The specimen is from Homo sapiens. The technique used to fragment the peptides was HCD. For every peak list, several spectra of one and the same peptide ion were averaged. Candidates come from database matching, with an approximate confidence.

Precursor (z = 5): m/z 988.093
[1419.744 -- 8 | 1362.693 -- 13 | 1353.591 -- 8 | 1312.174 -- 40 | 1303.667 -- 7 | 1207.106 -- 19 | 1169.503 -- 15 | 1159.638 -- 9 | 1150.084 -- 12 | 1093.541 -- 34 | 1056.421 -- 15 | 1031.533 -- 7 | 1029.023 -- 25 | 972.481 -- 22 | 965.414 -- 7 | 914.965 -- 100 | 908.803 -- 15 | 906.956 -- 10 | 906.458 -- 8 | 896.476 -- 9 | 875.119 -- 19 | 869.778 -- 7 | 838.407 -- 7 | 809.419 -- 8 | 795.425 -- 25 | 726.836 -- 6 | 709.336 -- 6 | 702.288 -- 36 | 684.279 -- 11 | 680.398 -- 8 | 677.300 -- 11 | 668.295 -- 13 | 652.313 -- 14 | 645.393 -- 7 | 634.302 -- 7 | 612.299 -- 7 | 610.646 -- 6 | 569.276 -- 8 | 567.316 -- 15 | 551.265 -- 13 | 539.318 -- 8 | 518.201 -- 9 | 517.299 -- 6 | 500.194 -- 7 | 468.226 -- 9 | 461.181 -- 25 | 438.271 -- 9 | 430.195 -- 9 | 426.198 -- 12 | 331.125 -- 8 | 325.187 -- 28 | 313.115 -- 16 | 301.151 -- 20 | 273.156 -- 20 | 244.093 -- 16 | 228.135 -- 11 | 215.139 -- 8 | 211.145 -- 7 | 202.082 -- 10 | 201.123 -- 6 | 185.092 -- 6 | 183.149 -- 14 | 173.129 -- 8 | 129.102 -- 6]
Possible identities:
  SGGVC[+57.0215]GPSPPC[+57.0215]ITTVSVNESLLTPLNLEIDPNAQC[+57.0215]VKQEEKEQIK (0.90)
Chemical formula: C209H347N57O74S3
Calculated monoisotopic mass: 4935.4304 Da
Order not shown by the fragments: S1-G3, P7-S8, P9-C11, T13-L22, P24-L25, P31-N32, A33-V36, Q38-E40, E42-K45
Assigned peaks:
129.102 → y1-H2O+
173.129 → TV-CO internal
183.149 → PL-CO internal
185.092 → PS internal
201.123 → TV internal
202.082 → b3+
211.145 → PL internal
215.139 → IT internal
228.135 → LN internal
244.093 → NE internal
273.156 → a4+
301.151 → b4+
313.115 → NES-H2O internal
325.187 → PLN internal
331.125 → NES internal
430.195 → SVNE internal
438.271 → PLNL internal
461.181 → b5+
468.226 → PPC[+57.0215]I internal
500.194 → b6-H2O+
517.299 → y4+
518.201 → b6+
567.316 → PLNLE internal
569.276 → PPC[+57.0215]IT internal
645.393 → y5+
652.313 → PSPPC[+57.0215]I internal
680.398 → PLNLEI internal
684.279 → b8-H2O+
702.288 → b8+
809.419 → y13++
875.119 → y22+++
906.458 → y15-NH3++
906.956 → y15-NH3++ iso1
908.803 → y23+++
914.965 → y15++
972.481 → y16++
1029.023 → y17++
1031.533 → y8+
1056.421 → b11+
1093.541 → y18++
1150.084 → y19++
1159.638 → y9+
1169.503 → b12+
1207.106 → y20++
1303.667 → y22-NH3++
1312.174 → y22++
1353.591 → b14-H2O+
1362.693 → y23++